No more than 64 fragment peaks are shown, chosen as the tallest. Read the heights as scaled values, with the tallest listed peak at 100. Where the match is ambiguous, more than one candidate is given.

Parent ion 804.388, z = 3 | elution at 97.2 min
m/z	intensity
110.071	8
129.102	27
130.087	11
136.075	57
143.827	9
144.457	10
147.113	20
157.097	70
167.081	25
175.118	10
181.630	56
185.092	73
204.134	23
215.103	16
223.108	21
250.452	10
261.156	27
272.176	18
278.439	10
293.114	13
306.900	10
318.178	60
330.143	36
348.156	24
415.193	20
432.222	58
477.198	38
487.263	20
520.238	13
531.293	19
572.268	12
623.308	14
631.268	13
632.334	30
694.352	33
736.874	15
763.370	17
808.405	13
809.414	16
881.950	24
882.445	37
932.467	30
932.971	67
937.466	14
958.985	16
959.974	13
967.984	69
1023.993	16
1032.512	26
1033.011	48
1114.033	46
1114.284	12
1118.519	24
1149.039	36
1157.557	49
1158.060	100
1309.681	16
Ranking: {"PSYEATFLDRLPEEMTVNGGGK": "99%"}
Chemical formula: C105H163N27O36S
Monoisotopic mass: 2410.1475 Da
Matched intensity: 80%
Backbone bonds with an ion: 17 of 21
Order not shown by the fragments: L8-D9, R10-L11, P12-E14
Fragment matches:
147.11 y1 +K
204.13 y2 +G
261.16 y3 +G
318.18 y4 +G
432.22 y5 +N
531.29 y6 +V
632.33 y7 +T
763.37 y8 +M
1118.52 y11 +PEE
694.35 y13++ +RL
808.41 y15++ +LD
881.95 y16++ +F
932.47 y17++ +T
967.98 y18++ +A
1032.51 y19++ +E
1114.03 y20++ +Y
1157.56 y21++ +S
185.09 b2 +PS
348.16 b3 +Y
477.20 b4 +E
129.10 y1-H2O
130.09 y1-NH3
415.19 y5-NH3
958.99 y18-H2O++
1023.99 y19-NH3++
1149.04 y21-NH3++
167.08 b2-H2O
330.14 b3-H2O
631.27 b6-H2O
157.10 a2
293.11 internal YE
136.08 imm. Y
882.45 y16++ M+1
932.97 y17++ M+1
1033.01 y19++ M+1
1158.06 y21++ M+1

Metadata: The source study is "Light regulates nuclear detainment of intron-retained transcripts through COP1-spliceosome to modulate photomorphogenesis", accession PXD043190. The sample analysed here came from Arabidopsis thaliana. Sample conditions: genotype: DCS3 overexpression (HA tag); treatment: immunoprecipitation bait DCS3 (HA tag). Enzyme used for proteolysis: trypsin. Acquisition: HCD on Orbitrap Fusion.